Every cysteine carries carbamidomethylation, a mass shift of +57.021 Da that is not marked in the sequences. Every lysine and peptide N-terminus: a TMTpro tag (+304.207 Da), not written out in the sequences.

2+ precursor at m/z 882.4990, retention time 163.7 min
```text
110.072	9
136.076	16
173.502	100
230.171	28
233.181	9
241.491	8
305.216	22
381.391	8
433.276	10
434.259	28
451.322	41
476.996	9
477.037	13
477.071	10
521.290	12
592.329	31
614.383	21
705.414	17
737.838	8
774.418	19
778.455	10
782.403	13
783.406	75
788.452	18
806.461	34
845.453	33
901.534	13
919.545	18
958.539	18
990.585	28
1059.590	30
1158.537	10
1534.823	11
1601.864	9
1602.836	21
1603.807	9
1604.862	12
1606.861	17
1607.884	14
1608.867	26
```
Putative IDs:
* ESALTLACYK - 99%
Modifications: only the fixed ones | Chemical formula: C66[13C]14H132N14[15N]4O23S | Share of listed intensity explained: 48% | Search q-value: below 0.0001 | Precursor neutral mass: 1762.983 Da | Residues the ladder does not order: none
Fragment annotation: 136.08 = imm. Y, 305.22 = whole tag, 434.26 = b1, 451.32 = y1, 521.29 = b2, 592.33 = b3, 614.38 = y2, 705.41 = b4, 774.42 = y3, 788.45 = b5-H2O, 806.46 = b5, 845.45 = y4, 901.53 = b6-H2O, 919.55 = b6, 958.54 = y5, 990.59 = b7, 1059.59 = y6

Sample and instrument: The specimen is from Mus musculus. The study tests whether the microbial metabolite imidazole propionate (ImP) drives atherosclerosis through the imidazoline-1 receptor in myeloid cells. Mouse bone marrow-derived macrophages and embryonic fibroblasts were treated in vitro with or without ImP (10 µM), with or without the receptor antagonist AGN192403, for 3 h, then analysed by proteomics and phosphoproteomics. Cleaved with trypsin. Peptides were fragmented with HCD and the spectra were recorded on Orbitrap Fusion.